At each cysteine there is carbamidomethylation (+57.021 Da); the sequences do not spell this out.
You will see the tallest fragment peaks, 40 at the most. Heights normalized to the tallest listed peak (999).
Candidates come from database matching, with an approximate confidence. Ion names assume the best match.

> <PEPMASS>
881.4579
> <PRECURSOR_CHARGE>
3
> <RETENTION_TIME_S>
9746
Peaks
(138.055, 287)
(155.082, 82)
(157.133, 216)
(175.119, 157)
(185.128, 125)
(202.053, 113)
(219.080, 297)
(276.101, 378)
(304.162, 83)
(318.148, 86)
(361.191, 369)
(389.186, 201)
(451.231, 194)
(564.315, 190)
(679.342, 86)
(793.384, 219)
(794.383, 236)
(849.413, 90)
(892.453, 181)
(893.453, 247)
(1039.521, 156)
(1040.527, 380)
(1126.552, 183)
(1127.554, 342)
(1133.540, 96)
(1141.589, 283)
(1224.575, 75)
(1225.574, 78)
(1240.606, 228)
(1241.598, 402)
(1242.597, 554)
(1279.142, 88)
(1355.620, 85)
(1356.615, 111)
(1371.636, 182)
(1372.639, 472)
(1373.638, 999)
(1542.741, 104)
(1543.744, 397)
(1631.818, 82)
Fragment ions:
mz,ion
1133.540,y10
1631.818,y15
185.128,b2 +AI
157.133,a2
Plausible peptides:
1. AIADTGANVVVTGGK[Propionyl]VADMALHYANK, 0.35
Measured neutral mass: 2641.352 Da

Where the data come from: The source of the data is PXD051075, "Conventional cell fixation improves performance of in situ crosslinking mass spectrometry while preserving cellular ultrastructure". Organisms in this study: Escherichia coli and Homo sapiens. The sample: strain: A549; material: cells; treatment: no fixation; dose: 1 mM labeling reagent; time: 30 min labeling; medium: Ham's F-12K with 10% FBS. Peptides were generated by digestion with trypsin. Mass spectrometer: Orbitrap Eclipse. Fragmentation method: HCD.